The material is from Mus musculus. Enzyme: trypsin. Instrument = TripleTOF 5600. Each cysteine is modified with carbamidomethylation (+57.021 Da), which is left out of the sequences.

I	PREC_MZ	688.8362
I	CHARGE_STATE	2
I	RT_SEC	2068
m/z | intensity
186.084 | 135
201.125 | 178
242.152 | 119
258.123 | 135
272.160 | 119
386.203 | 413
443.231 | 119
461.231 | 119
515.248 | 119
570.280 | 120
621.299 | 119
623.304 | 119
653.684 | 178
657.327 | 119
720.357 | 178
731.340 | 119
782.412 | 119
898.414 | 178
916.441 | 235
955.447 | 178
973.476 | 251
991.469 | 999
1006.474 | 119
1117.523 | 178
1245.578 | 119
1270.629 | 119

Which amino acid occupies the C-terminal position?
L/I (leucine or isoleucine).

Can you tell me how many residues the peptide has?
Number of residues: 15.

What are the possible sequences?
SLGQPSSSTAGGSQL
Reliability: secure, 99%

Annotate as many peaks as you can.
461.231 is y5, 720.357 is y8, 991.469 is y11, 201.125 is b2, 386.203 is b4, 570.280 is b6, 657.327 is b7, 916.441 is b10, 973.476 is b11, 1117.523 is b13, 1245.578 is b14, 242.152 is y2-H2O, 443.231 is y5-H2O, 515.248 is y6-NH3, 898.414 is b10-H2O, 955.447 is b11-H2O

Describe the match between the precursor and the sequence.
Expected m/z 688.8362; deviation -0.1 ppm.

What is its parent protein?
Syntaphilin (Snph, Q80U23), residues 481 to 495.

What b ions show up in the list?
b2, b4, b6, b7, b10, b11, b13 and b14.